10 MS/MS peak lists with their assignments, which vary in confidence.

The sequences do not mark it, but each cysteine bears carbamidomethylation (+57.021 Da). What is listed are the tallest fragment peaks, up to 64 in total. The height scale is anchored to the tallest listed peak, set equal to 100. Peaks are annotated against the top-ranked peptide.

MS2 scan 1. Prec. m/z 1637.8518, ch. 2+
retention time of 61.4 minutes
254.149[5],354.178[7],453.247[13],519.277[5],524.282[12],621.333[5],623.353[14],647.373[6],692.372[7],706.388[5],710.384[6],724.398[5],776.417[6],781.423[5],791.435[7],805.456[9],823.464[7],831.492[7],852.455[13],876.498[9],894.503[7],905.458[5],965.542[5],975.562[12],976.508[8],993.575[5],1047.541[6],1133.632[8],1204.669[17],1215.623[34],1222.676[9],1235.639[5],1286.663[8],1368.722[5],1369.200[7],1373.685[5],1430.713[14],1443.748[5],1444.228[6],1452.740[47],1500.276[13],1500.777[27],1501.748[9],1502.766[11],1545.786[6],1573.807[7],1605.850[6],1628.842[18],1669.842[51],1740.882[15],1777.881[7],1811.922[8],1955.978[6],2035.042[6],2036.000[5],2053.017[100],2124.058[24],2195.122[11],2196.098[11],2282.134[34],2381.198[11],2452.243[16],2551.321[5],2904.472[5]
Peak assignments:
254.149	b3-H2O
354.178	internal PAGGA
453.247	internal PAGGAV
519.277	y4
647.373	y5
706.388	b9-H2O
724.398	b9
776.417	y6
805.456	b10-H2O
823.464	b10
876.498	b11-H2O
894.503	b11
905.458	y7
975.562	b12-H2O
976.508	y8
993.575	b12
1047.541	y9
1133.632	b14-H2O
1204.669	b15-H2O
1215.623	y11
1222.676	b15
1286.663	y12
1373.685	y13
1430.713	y14
1443.748	y33-H2O++
1444.228	y33-NH3++
1452.740	y33++
1500.276	b35++
1500.777	b35++ M+1
1501.748	y15
1545.786	y35++
1605.850	b20
1628.842	prec-H2O++
1669.842	y17
1740.882	y18
1811.922	y19
1955.978	y21
2036.000	y22-NH3
2053.017	y22
2124.058	y23
2195.122	y24
2282.134	y25
2381.198	y26
2452.243	y27
2551.321	y28
2904.472	y33
Sequence: LASVPAGGAVAVSAAPGSAAPAAGSAPAAAEEKKDEK
Certainty: high

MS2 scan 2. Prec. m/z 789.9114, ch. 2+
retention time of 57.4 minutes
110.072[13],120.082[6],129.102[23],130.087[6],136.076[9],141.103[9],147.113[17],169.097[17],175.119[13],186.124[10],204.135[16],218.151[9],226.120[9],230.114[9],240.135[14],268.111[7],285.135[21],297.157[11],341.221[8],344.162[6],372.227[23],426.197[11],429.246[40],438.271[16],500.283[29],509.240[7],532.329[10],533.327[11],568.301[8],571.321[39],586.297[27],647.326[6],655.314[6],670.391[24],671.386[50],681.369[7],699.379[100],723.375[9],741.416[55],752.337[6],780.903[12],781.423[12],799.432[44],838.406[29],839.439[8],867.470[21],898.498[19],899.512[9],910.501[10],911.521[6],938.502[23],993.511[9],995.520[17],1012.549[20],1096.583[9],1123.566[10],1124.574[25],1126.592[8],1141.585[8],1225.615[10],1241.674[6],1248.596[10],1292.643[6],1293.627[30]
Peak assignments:
110.072	imm(H)
129.102	y1-H2O
130.087	y1-NH3
147.113	y1
218.151	y2
568.301	b7-H2O
723.375	b8
741.416	y7
780.903	prec-H2O++
838.406	b9
993.511	y9
1248.596	b13
Sequence: GTSGGLLHDPPSEIAK
Certainty: fairly high

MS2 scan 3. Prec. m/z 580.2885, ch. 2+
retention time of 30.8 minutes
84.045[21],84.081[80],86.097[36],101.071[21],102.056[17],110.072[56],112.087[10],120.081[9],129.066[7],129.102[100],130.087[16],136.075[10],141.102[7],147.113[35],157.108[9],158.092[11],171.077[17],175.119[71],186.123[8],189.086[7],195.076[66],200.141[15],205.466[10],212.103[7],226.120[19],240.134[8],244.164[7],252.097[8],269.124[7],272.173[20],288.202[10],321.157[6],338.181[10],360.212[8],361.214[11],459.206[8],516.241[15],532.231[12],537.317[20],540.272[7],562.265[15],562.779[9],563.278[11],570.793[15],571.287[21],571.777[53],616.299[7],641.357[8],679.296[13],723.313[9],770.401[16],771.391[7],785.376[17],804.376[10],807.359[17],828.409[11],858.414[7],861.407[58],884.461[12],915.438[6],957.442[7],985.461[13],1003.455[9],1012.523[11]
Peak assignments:
84.045	imm(E-H2O)
86.097	imm(L/I)
101.071	imm(Q)
102.056	imm(E)
112.087	imm(R-NH3)
157.108	y1-H2O
158.092	y1-NH3
175.119	y1
571.287	prec-H2O++
571.777	prec-NH3++
785.376	b6
985.461	b8
1003.455	y8
Sequence: RQELEEAER
Certainty: low

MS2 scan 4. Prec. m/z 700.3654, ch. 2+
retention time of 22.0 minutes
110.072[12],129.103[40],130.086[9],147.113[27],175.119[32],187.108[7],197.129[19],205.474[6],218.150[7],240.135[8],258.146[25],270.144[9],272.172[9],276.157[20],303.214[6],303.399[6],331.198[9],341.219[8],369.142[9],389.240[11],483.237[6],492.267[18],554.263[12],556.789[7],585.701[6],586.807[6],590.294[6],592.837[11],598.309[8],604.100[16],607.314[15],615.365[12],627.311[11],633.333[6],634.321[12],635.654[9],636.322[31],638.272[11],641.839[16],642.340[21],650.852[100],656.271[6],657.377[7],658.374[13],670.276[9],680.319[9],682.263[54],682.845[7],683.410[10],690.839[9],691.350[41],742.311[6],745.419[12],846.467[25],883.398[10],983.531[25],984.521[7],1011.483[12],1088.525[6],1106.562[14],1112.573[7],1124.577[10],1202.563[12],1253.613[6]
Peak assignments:
110.072	imm(H)
129.103	y1-H2O
130.086	y1-NH3
147.113	y1
187.108	b2
258.146	y2-H2O
270.144	b3-H2O
276.157	y2
389.240	y3
492.267	y8++
554.263	b5
556.789	y9++
598.309	y10-H2O++
607.314	y10++
627.311	b11++
691.350	prec-H2O++
745.419	y6
846.467	y7
883.398	b8
983.531	y8
1011.483	b9
1106.562	b10-H2O
1112.573	y9
1124.577	b10
1253.613	b11
Sequence: VSTEHTNNKIEK
Certainty: high

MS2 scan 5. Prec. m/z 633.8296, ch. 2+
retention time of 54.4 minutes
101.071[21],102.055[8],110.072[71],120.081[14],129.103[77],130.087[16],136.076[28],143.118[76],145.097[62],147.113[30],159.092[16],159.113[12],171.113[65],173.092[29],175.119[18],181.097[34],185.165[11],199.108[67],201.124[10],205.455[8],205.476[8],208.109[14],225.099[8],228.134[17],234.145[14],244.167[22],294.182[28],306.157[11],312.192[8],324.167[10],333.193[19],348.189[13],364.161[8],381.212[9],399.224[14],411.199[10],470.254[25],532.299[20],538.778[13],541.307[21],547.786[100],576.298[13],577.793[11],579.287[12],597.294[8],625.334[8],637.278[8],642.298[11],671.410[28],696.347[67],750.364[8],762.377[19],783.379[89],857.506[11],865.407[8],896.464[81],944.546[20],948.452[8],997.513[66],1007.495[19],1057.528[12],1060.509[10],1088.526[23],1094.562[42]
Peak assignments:
102.055	imm(E)
110.072	imm(H)
129.103	y1-H2O
130.087	y1-NH3
145.097	a2
147.113	y1
159.092	imm(W)
171.113	internal PT-CO
173.092	b2
181.097	internal PT-H2O
199.108	internal PT
201.124	internal LS
294.182	internal PTL-H2O
312.192	internal PTL
333.193	y2
364.161	internal PEH
399.224	internal PTLS
470.254	y3
538.778	y9-H2O++
547.786	y9++
696.347	y5
783.379	y6
896.464	y7
997.513	y8
1094.562	y9
Sequence: TAPTLSPEHWK
Certainty: high

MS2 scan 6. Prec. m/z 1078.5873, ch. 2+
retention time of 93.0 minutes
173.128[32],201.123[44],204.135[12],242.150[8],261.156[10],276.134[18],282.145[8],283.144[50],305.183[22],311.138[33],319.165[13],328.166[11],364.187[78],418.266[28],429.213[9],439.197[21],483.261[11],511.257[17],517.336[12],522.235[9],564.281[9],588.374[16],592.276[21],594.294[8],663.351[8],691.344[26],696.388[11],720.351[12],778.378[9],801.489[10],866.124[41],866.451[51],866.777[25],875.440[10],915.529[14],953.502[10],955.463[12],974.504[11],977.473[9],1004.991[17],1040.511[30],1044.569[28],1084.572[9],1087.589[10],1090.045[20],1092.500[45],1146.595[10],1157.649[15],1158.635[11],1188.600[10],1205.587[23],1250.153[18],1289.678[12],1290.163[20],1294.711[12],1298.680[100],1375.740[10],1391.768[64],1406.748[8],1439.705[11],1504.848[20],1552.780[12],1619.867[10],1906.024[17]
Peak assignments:
242.150	b2
261.156	y2
1289.678	b11-H2O
1375.740	y11
1406.748	b12
1552.780	b13-NH3
Sequence: LQSNPLQHLFEVYVQVNK
Certainty: low
Alternative assignments: GLERALEEAANSGGLNLSARK [very low]
More than one sequence is compatible with the scan.

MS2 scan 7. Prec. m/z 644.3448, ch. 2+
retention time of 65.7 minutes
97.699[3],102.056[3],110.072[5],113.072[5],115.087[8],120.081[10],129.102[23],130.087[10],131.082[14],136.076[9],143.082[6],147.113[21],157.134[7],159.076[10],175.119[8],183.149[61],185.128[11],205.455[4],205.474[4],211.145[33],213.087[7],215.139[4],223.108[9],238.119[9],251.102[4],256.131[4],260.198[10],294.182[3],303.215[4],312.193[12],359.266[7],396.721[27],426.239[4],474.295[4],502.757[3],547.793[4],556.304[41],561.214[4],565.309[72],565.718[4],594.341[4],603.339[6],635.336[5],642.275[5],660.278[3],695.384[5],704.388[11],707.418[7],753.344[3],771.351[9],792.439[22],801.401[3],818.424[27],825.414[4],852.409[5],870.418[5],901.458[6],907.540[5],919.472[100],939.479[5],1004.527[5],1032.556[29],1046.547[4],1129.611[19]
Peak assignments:
102.056	imm(E)
129.102	y1-H2O
130.087	y1-NH3
131.082	a2
147.113	y1
159.076	b2
183.149	internal PL-CO
211.145	internal PL
215.139	internal LT
238.119	b3-H2O
256.131	b3
260.198	y2
294.182	internal TPL-H2O
312.193	internal TPL
359.266	y3
426.239	internal PLTN
474.295	y4
556.304	y10-H2O++
565.309	y10++
603.339	y5
635.336	prec-H2O++
704.388	y6
801.401	y7-NH3
818.424	y7
901.458	y8-H2O
919.472	y8
1032.556	y9
1129.611	y10
Sequence: GTPLTNTEDVLK
Certainty: high

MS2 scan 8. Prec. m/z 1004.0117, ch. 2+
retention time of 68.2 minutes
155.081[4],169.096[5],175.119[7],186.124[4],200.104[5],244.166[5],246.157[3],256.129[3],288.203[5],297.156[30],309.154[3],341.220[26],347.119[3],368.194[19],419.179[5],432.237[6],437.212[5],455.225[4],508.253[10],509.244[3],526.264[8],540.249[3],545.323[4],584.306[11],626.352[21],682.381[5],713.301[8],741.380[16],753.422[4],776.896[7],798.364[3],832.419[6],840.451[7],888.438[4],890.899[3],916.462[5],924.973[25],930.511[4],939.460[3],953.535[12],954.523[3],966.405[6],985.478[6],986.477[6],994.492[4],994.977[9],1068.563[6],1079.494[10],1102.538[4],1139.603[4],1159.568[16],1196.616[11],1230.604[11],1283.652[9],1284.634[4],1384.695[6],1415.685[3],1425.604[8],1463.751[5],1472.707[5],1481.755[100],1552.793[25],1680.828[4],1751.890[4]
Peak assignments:
169.096	internal AP
175.119	y1
200.104	internal AQ
246.157	y2
256.129	b3
297.156	internal PAQ
309.154	b4-H2O
368.194	internal APAQ
432.237	y3
437.212	b5-H2O
455.225	b5
508.253	b6-H2O
526.264	b6
545.323	y4
682.381	y5
741.380	y14++
753.422	y6
776.896	y15++
832.419	y16-NH3++
840.451	y7
916.462	y18-NH3++
924.973	y18++
939.460	b11
953.535	y8
1068.563	y9
1139.603	y10
1196.616	y11
1283.652	y12
1384.695	y13
1463.751	y14-H2O
1481.755	y14
1552.793	y15
1751.890	y17
Sequence: SAPAQAPTSGADLSAHLWAR
Certainty: high

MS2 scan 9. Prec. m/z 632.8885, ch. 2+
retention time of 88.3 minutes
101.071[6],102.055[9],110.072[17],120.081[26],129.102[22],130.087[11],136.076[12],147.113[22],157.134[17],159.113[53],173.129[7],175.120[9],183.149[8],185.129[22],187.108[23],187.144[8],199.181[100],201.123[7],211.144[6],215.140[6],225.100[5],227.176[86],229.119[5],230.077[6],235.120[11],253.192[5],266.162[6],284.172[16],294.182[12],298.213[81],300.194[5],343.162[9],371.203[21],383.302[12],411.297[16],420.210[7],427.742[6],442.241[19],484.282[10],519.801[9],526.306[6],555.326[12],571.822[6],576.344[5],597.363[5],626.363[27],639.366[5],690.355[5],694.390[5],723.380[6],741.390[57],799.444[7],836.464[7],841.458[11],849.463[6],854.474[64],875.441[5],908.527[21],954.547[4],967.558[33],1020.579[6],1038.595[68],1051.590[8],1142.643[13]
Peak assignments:
110.072	imm(H)
129.102	y1-H2O
130.087	y1-NH3
147.113	y1
157.134	internal LA-CO
185.129	internal LA
199.181	a2
201.123	internal LD-CO
225.100	internal SH
227.176	b2
229.119	internal LD
266.162	y2-H2O
284.172	y2
298.213	b3
371.203	y3
383.302	a4
411.297	b4
427.742	y8++
442.241	y4
484.282	y9++
519.801	y10++
555.326	y5
576.344	y11++
626.363	y6
723.380	y7-H2O
741.390	y7
836.464	y8-H2O
854.474	y8
967.558	y9
1020.579	y10-H2O
1038.595	y10
Sequence: LLALLDALASHK
Certainty: high

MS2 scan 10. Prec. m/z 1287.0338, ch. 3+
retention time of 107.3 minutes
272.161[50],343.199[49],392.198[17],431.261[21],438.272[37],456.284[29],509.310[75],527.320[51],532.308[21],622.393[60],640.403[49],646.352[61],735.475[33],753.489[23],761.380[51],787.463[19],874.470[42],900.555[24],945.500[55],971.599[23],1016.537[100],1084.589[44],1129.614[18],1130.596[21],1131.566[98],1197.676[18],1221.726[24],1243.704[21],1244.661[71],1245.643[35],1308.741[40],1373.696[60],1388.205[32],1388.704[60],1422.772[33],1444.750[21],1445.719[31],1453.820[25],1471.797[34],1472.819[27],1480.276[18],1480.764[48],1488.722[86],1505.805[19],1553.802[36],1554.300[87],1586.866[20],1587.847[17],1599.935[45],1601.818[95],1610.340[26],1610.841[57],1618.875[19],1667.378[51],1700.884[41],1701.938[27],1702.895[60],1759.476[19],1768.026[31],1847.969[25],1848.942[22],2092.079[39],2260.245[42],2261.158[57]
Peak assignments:
272.161	b3
343.199	b4
392.198	internal PFF
431.261	y4
438.272	b5-H2O
456.284	b5
509.310	b6-H2O
527.320	b6
532.308	y5
622.393	b7-H2O
640.403	b7
646.352	y6
735.475	b8-H2O
753.489	b8
761.380	y7
874.470	y8
900.555	b9
945.500	y9
971.599	b10
1016.537	y10
1130.596	y21++
1131.566	y11
1221.726	b12
1243.704	b23++
1244.661	y12
1373.696	y13
1388.205	y25++
1388.704	y25++ M+1
1444.750	y26++
1453.820	b14-H2O
1480.276	y27++
1488.722	y14
1553.802	y28++
1554.300	y28++ M+1
1599.935	b15
1601.818	y15
1610.340	y29++
1610.841	y29++ M+1
1700.884	y16
1768.026	b17
1847.969	y17
2092.079	y19
Sequence: TVAALALLFAIHSYKPAPFFVLDEIDAALDNTNIGK
Certainty: high

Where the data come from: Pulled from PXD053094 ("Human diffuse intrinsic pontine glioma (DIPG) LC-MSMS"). Sample species: Homo sapiens. The study examines how H3.3K27M oncohistones drive CREB5/ID1 expression to sustain stem-like states in diffuse intrinsic pontine glioma cells, and how CREB5 cooperates with BRG1. Flag-tag immunoprecipitation coupled with mass spectrometry was used to identify interaction partners of a Flag-tagged bait, compared with an empty-vector control. Sample conditions: material: anti-Flag immunoprecipitate from whole-cell lysate; extract: Flag affinity pull-down, SDS-PAGE gel bands. Digest: trypsin. Instrument: Q Exactive HF; fragmentation: HCD.